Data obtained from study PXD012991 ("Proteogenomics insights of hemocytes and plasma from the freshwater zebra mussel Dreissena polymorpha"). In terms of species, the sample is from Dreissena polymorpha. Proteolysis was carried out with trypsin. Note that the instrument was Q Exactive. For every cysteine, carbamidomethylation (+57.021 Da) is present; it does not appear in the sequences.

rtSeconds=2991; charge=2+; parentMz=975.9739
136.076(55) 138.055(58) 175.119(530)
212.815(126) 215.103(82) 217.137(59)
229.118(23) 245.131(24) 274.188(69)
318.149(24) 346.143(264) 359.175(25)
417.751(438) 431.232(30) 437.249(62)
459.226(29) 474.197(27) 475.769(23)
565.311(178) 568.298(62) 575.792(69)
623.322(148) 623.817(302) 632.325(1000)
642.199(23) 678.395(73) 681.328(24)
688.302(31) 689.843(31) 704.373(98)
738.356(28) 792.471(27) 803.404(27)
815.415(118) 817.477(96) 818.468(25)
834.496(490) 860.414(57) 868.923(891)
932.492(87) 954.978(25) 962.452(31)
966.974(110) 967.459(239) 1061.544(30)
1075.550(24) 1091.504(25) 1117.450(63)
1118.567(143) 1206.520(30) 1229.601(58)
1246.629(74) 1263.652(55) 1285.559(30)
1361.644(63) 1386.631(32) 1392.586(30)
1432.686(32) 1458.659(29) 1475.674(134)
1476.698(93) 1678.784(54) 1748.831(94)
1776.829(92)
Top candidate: VDMINDQGEDIRGAYVR
Posterior probability: 0.99
Elemental formula: C81H131N25O29S | Theoretical neutral mass: 1949.9265 Da | Explained intensity: 79% | Precursor neutral mass: 1949.933 Da
Annotation:
y(11)^2 632.325
y(15)^2 868.923
y(1) 175.119
y(7) 834.496
y(11)-NH3^2 623.817
b(3) 346.143
parent-NH3^2 967.459
y(5) 565.311
y(11)-H2O^2 623.322
y(10)-NH3 1118.567
y(13)-NH3 1475.674
parent-H2O^2 966.974
y(7)-NH3 817.477
a(16) 1748.831
b(16) 1776.829
y(8)-NH3 932.492
b(2) 215.103
y(11)-NH3 1246.629
y(2) 274.188
y(12)-NH3 1361.644
b(10) 1117.450
y(3) 437.249
y(10)^2 568.298
int MI-CO 217.137
y(15)-NH3^2 860.414
Y immonium 136.076
y(11) 1263.652
b(12) 1386.631
y(12)^2 689.843
b(6) 688.302
y(9)-NH3 1061.544
a(4) 431.232
b(4) 459.226
y(13)-NH3^2 738.356
y(14)^2 803.404
int MIN 359.175
int MI 245.131
a(3) 318.149
y(12)-NH3^2 681.328
int DI 229.118